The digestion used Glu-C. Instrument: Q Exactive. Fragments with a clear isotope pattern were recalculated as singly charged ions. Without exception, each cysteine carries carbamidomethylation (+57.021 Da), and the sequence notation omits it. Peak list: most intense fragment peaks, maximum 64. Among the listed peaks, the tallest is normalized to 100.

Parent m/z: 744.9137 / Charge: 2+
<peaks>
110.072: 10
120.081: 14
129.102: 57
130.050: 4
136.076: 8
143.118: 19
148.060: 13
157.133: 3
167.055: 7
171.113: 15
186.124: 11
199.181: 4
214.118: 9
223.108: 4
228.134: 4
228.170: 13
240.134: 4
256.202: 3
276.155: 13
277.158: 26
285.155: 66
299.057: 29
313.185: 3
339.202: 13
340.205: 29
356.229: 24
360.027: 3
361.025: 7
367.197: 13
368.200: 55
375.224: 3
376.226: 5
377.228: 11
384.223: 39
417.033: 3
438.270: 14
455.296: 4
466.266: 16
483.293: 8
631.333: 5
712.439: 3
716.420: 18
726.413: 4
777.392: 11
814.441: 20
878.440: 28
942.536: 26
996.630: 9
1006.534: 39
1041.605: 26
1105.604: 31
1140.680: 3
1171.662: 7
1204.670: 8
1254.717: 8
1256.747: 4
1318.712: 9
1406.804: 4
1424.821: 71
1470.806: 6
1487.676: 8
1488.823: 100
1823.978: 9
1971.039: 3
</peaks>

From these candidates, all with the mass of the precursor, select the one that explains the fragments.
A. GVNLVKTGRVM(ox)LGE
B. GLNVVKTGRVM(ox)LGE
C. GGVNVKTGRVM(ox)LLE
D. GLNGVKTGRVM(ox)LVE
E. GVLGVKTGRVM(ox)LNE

B fits best.

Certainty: 0.99
What each peak is: 1488.823 -> p | 285.155 -> b3 | 384.223 -> b4 | 1006.534 -> y9 | 1105.604 -> y10 | 878.440 -> y8 | 1041.605 -> y10-CH4SO | 942.536 -> y9-CH4SO | 356.229 -> a4 | 814.441 -> y8-CH4SO | 143.118 -> a2 | 466.266 -> b5-NH3 | 171.113 -> b2 | 148.060 -> y1 | 367.197 -> b4-NH3 | 777.392 -> y7 | 1318.712 -> y12 | 483.293 -> b5 | 1204.670 -> y11 | 1254.717 -> y12-CH4SO | 1171.662 -> b11 | 376.226 -> b8-H2O^2+ | 455.296 -> a5 | 130.050 -> y1-H2O | 313.185 -> int NVV | 712.439 -> b7 | 1140.680 -> y11-CH4SO